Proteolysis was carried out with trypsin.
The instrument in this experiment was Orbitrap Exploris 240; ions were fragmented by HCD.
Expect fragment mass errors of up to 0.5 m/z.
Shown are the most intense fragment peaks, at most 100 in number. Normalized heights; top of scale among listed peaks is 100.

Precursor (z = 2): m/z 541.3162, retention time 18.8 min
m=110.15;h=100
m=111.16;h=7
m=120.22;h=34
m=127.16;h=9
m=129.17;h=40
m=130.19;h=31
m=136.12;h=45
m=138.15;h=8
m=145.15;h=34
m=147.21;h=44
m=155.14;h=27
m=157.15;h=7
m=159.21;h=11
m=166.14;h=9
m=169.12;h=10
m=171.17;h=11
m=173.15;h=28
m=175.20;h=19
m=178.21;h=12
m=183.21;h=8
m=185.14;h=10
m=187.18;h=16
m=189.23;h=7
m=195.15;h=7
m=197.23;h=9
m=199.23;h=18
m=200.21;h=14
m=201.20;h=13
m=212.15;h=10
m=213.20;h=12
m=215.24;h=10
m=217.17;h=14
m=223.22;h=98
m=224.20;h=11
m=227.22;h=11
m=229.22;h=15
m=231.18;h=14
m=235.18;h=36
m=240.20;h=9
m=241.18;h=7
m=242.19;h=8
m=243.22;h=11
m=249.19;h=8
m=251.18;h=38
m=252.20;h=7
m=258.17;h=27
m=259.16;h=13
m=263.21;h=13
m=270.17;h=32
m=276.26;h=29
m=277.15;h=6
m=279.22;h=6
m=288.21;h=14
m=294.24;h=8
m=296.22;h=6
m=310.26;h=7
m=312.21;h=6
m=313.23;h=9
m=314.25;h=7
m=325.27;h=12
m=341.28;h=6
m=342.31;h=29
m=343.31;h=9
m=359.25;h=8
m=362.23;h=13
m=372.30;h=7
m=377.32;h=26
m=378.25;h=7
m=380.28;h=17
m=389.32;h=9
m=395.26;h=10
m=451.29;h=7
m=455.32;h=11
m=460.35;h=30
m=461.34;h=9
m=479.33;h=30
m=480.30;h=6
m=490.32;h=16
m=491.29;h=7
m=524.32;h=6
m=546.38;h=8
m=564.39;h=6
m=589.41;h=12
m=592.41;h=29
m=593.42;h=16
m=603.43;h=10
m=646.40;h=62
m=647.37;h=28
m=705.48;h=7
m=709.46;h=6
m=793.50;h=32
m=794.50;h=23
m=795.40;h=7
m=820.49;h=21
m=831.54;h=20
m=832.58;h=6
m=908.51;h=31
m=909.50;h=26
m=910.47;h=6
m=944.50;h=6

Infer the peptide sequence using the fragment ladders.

The uncharged mass of the precursor at m/z 541.3162 (2+) is 1080.618 Da.

y ions: C-terminus first, starting mass water plus a proton (19.018):
y1 147.21: +128.19 = K/Q
y2 276.26: +129.05 = E
y3 377.32: +101.06 = T
y4 490.32: +113.00 = L/I
y5 603.43: +113.11 = L/I
y7 831.54: +228.11 = a gap (could be D + L/I, or E + V, or M + P, or N + N, in either order)
Whole peptide (MH+) minus the last y ion: 250.09 = a gap (could be C + F, or C + M(+15.99), or H + L/I, or S + Y, in either order)

The b series goes from the N-terminus, and its starting value is a proton (1.007):
b2 251.18: +250.17 = a gap (could be C + F, or C + M(+15.99), or H + L/I, or S + Y, in either order)
b3 380.28: +129.10 = E
b4 479.33: +99.05 = V
b5 592.41: +113.08 = L/I
b6 705.48: +113.07 = L/I
Final b -> MH+ less water: 358.13 = a stretch of undetermined residues

The steps fix (250.17 Da)EVLLTE(K/Q), where a mass stands for residues that they leave open. Each L may be isoleucine.

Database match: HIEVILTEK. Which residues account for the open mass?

Gap 250.17 -> HI (250.143)
The whole peptide comes to 1080.618 Da, against 1080.618 measured.

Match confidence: 0.99
Fragment assignments: y(1) = 147.21, y(2) = 276.26, y(3) = 377.32, y(4) = 490.32, y(5) = 603.43, y(7) = 831.54, b(2) = 251.18, b(3) = 380.28, b(4) = 479.33, b(5) = 592.41, b(6) = 705.48, y(1)-H2O = 129.17, y(2)-H2O = 258.17, y(3)-H2O = 359.25, b(3)-H2O = 362.23, a(2) = 223.22, a(5) = 564.39, y(3) 13C = 378.25, b(4) 13C = 480.30, y(4) 13C = 491.29, y(7) 13C = 832.58